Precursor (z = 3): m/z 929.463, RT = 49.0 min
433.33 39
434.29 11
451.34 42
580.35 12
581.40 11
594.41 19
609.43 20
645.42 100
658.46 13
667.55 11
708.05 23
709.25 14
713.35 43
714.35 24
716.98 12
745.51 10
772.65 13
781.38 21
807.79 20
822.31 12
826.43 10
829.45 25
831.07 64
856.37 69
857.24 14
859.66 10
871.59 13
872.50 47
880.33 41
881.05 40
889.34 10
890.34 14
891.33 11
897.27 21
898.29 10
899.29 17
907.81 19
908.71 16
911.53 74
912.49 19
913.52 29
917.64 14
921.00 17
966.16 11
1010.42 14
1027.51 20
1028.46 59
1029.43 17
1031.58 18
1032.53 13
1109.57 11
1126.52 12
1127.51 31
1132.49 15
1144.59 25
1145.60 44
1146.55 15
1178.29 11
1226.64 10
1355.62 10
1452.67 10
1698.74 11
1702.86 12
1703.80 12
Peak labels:
mz,ion
856.37,y_4
831.07,b_13^2+
451.34,y_1
880.33,b_14^2+
433.33,b_1
913.52,y_5
708.05,b_11-H2O^2+
781.38,b_12^2+
1027.51,y_6
1132.49,b_8
857.24,y_4 isotope
871.59,b_14-H2O^2+
658.46,b_10-H2O^2+
716.98,b_11^2+
580.35,y_2
1126.52,y_7
667.55,b_10^2+
966.16,b_16^2+
1109.57,y_7-NH3
745.51,b_4
Shortlist:
#1 (+304.21)-QPSQNDSANSVEVVNGM(+15.99)EEK(+304.21) (confidence 99%)
PTMs: a TMTpro tag on the N-terminus, oxidation on M17 and a TMTpro tag on K20
Molecular formula: C102[13C]14H190N28[15N]4O44S
Theoretical neutral mass: 2785.3685 Da
Matched intensity: 33%
Cleavages seen: 12 of 19
Observed mass: 2785.367 Da

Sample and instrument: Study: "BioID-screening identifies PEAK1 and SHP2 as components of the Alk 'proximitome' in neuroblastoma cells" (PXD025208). Sample species: Homo sapiens. Streptavidin pull-down of biotinylated proteins, on-bead LysC/trypsin digestion, TMTpro 16-plex labelling, high-pH reversed-phase fractionation into 5 fractions; nanoLC C18 on Orbitrap Fusion Lumos, SPS-MS3 reporter quantitation. Recorded for this sample: strain: neuroblastoma cell line expressing inducible ALK-BirA*; material: cells; extract: streptavidin pull-down of biotinylated proteins. The sample was digested using trypsin. Data were collected with CID fragmentation on Orbitrap Fusion Lumos. Fragment tolerance: 0.5 m/z.